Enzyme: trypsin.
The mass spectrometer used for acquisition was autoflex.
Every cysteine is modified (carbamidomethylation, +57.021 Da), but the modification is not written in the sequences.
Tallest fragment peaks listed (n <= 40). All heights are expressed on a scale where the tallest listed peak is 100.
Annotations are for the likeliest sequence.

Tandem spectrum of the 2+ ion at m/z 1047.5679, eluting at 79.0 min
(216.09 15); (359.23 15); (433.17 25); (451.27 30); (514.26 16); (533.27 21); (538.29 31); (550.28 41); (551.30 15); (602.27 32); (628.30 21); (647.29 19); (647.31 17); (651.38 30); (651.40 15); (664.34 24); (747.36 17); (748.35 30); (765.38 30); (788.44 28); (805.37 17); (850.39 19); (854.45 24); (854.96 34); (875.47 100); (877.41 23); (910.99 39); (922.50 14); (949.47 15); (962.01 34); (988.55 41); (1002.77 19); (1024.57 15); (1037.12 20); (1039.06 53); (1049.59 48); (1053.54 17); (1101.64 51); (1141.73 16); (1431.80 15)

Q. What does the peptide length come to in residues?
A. Its length is 18 residues.

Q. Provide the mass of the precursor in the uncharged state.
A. Neutral mass = 2 × (m/z − 1.00728) = 2093.121 Da.

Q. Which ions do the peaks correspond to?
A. y3 (451.27), y4 (538.29), b5 (550.28), b6-NH3 (647.29), y5 (651.38), b7-H2O (747.36), b7-NH3 (748.35), b7 (765.38), y6 (788.44), y14^2 (854.45), y14^2 13C (854.96), y7 (875.47), y15^2 (910.99), y8 (988.55), y9 (1101.64)

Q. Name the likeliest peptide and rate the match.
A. ATTLYNTEVLLSHLSYLR
How sure: 99%

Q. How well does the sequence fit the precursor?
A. Calc. m/z 1047.5651, error +2.6 ppm.